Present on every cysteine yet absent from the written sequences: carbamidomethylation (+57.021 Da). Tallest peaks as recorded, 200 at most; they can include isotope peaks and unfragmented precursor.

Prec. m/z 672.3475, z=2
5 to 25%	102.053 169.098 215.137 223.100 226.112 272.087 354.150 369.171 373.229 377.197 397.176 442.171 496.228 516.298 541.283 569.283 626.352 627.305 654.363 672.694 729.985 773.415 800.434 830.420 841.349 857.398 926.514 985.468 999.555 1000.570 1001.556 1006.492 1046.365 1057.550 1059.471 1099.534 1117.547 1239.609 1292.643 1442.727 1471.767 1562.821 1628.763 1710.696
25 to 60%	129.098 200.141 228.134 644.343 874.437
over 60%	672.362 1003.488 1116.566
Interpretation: NIIETEQNLNR (99%)
Chemical formula: C55H94N18O21
Mass error: -2.7 ppm
Bonds covered: 5 of 10
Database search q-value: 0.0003
From protein: Periplakin (LOC109045331, A0A8C2CLS7)
Residues: 40-50
Protein's organism: Cyprinus carpio
Neutral mass: 1342.680 Da
Annotation:
* 516.298 = y4
* 644.343 = y5
* 874.437 = y7
* 1003.488 = y8
* 1116.566 = y9
* 228.134 = b2
* 857.398 = y7-NH3
* 985.468 = y8-H2O
* 1099.534 = y9-NH3
* 200.141 = a2

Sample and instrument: Sample: Cyprinus carpio. Mucus solubilized in urea/thiourea/CHAPS lysis buffer, sonicated; 1D SDS-PAGE, silver staining, in-gel trypsin digestion; nano-LC on a 25 cm PepMap C18 column, TripleTOF 5600+ with IDA library runs and SWATH quantification. The sample: material: skin mucus; treatment: Ichthyophthirius multifiliis exposure by cohabitation; time: 1 day post-exposure; group: exposed 1 day. The sample was digested using trypsin. Instrument for these spectra: TripleTOF 5600.